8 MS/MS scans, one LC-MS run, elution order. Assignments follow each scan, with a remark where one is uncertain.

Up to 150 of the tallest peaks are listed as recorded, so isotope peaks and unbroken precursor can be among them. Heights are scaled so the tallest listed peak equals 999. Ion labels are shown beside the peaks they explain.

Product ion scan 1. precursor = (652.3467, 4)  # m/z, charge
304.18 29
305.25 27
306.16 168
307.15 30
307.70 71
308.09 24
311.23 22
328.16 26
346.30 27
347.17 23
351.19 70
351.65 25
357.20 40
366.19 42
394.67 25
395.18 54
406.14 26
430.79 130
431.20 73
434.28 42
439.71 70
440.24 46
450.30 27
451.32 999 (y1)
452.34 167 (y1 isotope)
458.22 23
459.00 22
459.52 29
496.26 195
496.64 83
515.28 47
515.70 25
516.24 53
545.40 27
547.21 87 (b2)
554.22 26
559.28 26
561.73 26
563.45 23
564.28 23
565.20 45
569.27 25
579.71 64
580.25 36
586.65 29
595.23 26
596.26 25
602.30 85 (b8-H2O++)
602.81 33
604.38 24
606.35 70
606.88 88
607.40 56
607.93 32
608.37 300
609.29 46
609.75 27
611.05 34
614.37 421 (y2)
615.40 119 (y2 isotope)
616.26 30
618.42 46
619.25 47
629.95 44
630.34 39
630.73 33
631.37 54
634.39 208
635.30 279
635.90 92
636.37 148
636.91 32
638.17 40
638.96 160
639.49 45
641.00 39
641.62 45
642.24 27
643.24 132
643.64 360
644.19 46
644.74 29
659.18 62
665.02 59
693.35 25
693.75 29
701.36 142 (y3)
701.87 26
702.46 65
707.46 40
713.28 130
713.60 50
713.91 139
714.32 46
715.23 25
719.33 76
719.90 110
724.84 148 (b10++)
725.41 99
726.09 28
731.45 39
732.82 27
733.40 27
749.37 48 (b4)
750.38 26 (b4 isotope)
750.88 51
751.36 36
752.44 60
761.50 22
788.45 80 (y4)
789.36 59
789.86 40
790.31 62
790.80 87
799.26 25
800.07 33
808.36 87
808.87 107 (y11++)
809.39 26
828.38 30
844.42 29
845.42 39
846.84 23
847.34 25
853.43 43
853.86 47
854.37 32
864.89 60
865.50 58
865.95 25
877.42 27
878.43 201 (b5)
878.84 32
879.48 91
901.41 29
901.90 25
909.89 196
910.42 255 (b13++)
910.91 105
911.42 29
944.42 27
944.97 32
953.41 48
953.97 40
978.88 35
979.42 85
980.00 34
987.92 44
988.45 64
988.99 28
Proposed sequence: [TMTpro]-ELTTEIDN[Deamidated]NIEQISSYK[TMTpro]
Chance of being right: 50%
Next best: [TMTpro]-ELTTEIDNN[Deamidated]IEQISSYK[TMTpro], probability 45%
Organism: Homo sapiens

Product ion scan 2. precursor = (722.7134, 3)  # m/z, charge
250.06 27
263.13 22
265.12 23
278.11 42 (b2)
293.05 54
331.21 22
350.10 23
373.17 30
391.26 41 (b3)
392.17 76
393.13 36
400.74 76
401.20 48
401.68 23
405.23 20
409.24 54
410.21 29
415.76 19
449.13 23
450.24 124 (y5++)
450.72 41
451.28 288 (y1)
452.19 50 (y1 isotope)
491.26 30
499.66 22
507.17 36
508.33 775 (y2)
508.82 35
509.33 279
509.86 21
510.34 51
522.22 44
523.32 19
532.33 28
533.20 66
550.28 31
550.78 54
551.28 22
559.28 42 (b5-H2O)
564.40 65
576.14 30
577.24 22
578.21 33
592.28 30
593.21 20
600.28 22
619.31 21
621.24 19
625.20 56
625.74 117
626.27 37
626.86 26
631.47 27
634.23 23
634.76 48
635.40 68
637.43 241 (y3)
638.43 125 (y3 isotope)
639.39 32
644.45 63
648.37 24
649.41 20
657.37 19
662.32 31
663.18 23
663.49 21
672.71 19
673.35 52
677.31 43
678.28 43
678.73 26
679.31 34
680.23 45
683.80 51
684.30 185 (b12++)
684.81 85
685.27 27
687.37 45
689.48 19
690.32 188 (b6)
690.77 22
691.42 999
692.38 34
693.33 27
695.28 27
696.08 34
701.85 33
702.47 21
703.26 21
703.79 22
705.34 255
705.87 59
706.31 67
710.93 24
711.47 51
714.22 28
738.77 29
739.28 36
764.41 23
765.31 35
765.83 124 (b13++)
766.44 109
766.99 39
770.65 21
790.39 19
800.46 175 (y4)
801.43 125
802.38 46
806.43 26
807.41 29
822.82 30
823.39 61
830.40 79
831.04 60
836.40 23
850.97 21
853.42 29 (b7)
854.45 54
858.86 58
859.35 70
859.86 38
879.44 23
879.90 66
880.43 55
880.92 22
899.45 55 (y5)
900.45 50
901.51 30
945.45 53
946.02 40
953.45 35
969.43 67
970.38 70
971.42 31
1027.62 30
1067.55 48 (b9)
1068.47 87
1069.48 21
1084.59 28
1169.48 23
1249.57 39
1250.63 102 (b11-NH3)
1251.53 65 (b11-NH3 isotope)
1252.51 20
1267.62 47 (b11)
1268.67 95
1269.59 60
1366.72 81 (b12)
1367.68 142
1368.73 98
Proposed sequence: NYLDAIYDVTVVYEGK[TMTpro]
Chance of being right: 99%
Organism: Homo sapiens
Stretches of unproven order: N1-Y2, D4-I6, D8-V9, T10-V11

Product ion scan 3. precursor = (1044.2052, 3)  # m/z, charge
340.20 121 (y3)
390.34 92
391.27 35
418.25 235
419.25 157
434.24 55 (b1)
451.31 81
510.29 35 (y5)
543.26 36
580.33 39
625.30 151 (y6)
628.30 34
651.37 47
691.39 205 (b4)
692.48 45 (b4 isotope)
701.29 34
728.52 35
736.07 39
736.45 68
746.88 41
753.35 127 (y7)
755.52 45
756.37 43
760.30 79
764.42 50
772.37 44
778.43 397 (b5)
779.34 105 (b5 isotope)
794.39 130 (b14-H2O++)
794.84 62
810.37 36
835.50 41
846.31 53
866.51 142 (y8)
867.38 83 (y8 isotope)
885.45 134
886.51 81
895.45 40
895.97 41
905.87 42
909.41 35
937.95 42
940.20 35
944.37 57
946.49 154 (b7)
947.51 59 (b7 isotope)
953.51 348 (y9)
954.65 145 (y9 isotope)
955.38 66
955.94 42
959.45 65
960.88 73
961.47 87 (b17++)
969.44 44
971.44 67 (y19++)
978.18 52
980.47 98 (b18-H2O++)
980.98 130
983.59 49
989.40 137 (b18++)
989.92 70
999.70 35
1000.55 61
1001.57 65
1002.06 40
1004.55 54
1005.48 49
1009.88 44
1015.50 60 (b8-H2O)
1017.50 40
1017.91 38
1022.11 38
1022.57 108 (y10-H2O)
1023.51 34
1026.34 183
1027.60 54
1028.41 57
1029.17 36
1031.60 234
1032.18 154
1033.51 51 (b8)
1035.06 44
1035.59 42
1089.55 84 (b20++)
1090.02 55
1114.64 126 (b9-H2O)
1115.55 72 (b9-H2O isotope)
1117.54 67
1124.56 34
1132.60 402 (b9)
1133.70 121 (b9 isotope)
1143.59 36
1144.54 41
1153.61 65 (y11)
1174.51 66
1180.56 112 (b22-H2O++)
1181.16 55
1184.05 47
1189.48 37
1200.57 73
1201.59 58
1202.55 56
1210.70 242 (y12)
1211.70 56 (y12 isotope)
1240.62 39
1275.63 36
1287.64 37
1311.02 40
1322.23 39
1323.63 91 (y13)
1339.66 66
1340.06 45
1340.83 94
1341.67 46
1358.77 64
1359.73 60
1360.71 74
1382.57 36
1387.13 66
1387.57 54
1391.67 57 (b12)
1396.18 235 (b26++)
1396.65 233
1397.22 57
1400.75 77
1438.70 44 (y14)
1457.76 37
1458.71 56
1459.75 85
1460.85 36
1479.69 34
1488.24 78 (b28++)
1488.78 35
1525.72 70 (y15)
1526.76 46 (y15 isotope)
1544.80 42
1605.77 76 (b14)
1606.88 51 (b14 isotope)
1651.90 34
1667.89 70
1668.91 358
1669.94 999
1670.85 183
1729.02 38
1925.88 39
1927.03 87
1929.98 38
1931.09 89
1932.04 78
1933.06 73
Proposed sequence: [TMTpro]-EGSLSPASVGSDTLSDLGISSLQDGLALH
Chance of being right: 99%
Organism: Homo sapiens
Stretches of unproven order: G2-L4, P6-A7, S11-D12, T13-L14, I19-S20, G25-L26, A27-L28

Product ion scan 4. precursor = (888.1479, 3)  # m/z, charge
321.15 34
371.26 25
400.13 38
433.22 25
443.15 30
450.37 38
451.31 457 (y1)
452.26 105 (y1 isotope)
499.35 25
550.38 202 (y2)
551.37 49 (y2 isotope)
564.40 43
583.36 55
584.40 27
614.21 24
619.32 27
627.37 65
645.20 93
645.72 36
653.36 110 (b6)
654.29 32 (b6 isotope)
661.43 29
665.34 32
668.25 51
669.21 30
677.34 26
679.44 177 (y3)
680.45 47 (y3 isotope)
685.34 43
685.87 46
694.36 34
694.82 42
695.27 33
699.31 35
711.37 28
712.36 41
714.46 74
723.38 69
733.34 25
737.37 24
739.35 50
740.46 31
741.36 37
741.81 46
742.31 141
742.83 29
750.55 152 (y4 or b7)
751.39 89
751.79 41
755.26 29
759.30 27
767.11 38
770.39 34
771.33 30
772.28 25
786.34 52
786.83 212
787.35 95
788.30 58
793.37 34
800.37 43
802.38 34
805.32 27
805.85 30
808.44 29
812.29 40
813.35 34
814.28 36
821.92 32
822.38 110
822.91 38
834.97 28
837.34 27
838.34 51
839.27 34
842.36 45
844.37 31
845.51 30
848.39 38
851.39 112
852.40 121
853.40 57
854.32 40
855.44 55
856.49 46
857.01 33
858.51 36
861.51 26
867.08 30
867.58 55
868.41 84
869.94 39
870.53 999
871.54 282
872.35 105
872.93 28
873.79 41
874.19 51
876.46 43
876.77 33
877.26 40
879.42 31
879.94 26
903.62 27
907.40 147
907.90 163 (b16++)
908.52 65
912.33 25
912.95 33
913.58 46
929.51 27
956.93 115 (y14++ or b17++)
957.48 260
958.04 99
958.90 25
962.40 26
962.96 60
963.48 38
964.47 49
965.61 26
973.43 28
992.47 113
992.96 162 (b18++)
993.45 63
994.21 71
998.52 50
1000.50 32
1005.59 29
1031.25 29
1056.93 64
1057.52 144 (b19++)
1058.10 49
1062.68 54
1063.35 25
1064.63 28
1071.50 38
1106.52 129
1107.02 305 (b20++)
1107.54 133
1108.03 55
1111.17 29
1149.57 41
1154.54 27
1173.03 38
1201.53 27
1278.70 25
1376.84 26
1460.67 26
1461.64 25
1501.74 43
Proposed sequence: LSLEPLPC[Carbamidomethyl]YQLELDAAVAEVK[TMTpro]
Chance of being right: 80%

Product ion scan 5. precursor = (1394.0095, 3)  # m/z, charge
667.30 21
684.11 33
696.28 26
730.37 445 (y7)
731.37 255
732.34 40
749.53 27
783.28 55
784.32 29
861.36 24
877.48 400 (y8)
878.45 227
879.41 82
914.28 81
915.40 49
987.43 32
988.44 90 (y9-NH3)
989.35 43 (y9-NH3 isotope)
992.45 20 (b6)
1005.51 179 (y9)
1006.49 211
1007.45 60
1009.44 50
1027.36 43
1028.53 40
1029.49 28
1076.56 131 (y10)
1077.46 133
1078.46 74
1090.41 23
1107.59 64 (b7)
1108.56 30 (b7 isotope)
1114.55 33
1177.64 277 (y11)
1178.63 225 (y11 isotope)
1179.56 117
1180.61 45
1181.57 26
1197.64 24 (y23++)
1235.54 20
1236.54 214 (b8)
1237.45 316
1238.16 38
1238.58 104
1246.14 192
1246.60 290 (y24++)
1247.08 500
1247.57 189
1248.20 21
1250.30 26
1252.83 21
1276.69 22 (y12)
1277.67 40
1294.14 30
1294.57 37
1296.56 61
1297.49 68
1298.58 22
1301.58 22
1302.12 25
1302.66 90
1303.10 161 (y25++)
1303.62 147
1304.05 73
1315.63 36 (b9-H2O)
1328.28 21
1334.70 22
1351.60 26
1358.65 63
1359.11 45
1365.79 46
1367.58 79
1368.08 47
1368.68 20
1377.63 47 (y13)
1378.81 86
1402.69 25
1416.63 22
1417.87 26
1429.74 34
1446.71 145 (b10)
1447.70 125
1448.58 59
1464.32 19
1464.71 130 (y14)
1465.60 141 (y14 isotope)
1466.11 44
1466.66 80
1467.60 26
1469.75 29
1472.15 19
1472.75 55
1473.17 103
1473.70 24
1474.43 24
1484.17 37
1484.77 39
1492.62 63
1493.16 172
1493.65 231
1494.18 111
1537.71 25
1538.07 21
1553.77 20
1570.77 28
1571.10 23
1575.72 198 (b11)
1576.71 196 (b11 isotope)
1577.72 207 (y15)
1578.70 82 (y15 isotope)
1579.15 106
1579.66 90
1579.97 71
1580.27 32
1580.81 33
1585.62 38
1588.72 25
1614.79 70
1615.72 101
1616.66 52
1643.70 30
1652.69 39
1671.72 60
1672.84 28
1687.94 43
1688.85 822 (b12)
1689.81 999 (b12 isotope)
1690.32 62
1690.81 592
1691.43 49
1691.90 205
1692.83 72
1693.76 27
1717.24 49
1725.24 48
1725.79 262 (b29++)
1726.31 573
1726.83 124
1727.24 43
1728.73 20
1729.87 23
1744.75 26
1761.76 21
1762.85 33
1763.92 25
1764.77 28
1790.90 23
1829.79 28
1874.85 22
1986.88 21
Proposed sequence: [TMTpro]-VTEDENDEPIEIPSEDDGTVLLSTVTAQFPGAC[Carbamidomethyl]GLR at M+1
Chance of being right: 55%
Next best: [TMTpro]-VTEDENDEPIEIPSEDDGTVLLSTVTAQ[Deamidated]FPGAC[Carbamidomethyl]GLR, probability 20%

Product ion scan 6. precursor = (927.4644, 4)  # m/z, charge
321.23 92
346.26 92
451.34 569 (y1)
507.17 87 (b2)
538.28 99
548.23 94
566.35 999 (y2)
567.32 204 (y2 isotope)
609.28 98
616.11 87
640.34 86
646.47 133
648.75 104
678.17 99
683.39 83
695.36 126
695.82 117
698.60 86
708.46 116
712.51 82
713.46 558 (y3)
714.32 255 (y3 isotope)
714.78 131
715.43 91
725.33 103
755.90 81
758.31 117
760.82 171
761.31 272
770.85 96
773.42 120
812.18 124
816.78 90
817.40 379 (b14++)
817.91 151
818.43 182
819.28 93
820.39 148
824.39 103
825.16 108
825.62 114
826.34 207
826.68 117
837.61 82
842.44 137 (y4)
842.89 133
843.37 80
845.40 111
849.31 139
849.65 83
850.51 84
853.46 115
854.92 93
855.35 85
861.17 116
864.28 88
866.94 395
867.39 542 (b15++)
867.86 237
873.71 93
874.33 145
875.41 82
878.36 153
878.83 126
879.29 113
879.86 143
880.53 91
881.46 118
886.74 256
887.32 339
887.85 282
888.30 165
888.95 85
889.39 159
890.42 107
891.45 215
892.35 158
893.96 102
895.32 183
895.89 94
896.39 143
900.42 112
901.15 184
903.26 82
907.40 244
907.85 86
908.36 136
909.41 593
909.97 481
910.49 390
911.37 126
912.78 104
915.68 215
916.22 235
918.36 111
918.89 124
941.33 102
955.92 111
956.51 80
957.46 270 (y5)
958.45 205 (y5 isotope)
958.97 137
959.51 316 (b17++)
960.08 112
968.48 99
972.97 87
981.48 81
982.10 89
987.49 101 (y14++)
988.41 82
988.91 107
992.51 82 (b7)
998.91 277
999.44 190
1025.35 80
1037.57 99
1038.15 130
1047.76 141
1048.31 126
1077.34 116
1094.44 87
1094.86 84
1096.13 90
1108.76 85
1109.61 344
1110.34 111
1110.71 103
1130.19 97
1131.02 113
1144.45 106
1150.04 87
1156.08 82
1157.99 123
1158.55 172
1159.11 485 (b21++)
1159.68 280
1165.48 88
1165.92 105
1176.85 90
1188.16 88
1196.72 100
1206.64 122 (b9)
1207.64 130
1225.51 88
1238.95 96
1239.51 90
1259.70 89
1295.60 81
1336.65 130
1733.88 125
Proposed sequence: [TMTpro]-DSVSGELTLEGGALVLADQGVC[Carbamidomethyl]C[Carbamidomethyl]IDEFDK[TMTpro] at M+1
Chance of being right: 50%
Next best: [TMTpro]-DSVSGELTLEGGALVLADQ[Deamidated]GVC[Carbamidomethyl]C[Carbamidomethyl]IDEFDK[TMTpro], probability 20%

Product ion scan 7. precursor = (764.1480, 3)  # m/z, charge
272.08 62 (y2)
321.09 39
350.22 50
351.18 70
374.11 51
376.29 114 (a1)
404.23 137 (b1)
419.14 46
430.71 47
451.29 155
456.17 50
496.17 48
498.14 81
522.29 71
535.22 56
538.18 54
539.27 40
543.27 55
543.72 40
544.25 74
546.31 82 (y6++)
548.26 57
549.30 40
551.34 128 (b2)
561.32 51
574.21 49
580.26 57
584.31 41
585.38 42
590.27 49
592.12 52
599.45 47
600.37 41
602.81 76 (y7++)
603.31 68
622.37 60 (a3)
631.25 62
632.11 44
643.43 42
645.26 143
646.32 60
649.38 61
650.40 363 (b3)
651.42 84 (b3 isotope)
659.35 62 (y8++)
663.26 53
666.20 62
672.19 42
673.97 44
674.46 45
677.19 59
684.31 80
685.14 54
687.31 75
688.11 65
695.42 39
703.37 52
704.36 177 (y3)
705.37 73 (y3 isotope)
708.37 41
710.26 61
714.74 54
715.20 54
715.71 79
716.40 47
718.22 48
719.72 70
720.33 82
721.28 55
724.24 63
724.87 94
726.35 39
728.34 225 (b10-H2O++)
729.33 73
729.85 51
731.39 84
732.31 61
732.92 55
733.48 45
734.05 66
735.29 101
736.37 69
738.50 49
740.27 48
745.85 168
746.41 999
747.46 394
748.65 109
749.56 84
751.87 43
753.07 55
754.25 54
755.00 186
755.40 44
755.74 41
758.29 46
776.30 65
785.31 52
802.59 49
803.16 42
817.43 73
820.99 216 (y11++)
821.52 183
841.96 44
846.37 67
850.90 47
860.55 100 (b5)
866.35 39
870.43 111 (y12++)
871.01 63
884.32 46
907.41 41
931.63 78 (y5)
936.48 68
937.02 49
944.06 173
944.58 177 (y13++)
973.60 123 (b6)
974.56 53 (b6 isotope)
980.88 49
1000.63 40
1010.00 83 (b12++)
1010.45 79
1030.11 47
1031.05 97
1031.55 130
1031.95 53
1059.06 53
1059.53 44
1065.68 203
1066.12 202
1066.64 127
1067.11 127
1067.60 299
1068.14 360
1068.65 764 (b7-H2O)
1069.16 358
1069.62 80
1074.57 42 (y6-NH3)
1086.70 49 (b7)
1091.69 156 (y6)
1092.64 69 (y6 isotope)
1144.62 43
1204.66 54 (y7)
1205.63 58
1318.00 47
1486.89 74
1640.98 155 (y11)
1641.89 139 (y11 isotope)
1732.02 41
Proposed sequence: [TMTpro]-VFVPLLLLC[Carbamidomethyl]NIK[TMTpro]PR
Chance of being right: 99%
Organism: Homo sapiens
Stretches of unproven order: P4-L5, N10-I11, P13-R14

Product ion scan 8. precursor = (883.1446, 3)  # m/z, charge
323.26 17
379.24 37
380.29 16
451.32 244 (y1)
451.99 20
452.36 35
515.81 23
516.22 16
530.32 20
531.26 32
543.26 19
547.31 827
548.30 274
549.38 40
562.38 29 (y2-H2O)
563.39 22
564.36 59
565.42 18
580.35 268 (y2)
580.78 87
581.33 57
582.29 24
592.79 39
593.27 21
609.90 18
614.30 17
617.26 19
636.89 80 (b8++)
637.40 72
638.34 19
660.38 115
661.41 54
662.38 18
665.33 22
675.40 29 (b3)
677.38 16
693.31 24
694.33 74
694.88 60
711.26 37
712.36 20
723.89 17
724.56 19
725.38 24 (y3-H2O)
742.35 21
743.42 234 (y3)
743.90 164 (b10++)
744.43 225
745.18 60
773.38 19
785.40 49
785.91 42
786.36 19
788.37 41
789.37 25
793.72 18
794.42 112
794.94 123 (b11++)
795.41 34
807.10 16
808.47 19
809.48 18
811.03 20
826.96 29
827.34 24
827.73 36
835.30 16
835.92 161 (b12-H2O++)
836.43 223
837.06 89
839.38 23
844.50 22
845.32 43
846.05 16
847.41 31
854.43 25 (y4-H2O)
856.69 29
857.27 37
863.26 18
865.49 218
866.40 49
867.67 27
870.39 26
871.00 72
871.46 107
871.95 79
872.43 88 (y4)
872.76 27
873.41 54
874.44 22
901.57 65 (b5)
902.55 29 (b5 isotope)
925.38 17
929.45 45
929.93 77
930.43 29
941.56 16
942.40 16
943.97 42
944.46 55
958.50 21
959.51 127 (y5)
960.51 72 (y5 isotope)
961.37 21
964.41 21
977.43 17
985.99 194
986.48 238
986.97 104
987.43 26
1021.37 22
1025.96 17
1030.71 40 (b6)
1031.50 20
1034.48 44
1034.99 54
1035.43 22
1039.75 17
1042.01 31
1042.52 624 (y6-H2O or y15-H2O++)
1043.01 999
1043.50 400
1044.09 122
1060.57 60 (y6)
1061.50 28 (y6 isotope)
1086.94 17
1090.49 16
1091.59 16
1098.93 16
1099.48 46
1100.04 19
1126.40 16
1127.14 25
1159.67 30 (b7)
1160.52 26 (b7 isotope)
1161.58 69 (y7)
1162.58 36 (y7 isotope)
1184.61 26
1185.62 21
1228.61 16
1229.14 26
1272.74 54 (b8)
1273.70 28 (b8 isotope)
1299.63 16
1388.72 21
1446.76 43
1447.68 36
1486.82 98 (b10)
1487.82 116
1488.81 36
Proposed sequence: [TMTpro]-IQEIIEQ[Deamidated]LDVTTSEYEK[TMTpro]
Chance of being right: 95%
Organism: Homo sapiens
Stretches of unproven order: I1-E3, D9-V10

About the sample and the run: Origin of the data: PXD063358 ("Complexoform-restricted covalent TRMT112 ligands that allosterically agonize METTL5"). The sample under study is from Homo sapiens. Chemical proteomic (activity-based protein profiling) study of bicyclopyrrolidine acrylamide stereoprobes to find proteins they engage stereoselectively in human cancer cells, leading to a TRMT112 ligand that acts only in the METTL5 complex. These runs are fractions of one TMT multiplex from protein-directed ABPP in Ramos cells pretreated with non-alkyne competitors or DMSO and then with stereomatched alkyne probes. Conditions of this sample: strain: Ramos; material: cells; extract: streptavidin enrichment of probe-labelled proteins (protein-directed ABPP); method: TMT multiplex, MS3, Orbitrap; multiplexed conditions: DMSO or competitors FWG-1A, FWG-1B, FWG-2A, FWG-2B (50 µM, 3 h) followed by alkyne probes FWG-3A, FWG-3B, FWG-4A, FWG-4B (10 µM, 1 h); fraction: 06. The protease here was trypsin. Fragmentation technique: CID. Expect fragment mass errors of up to 0.5 m/z.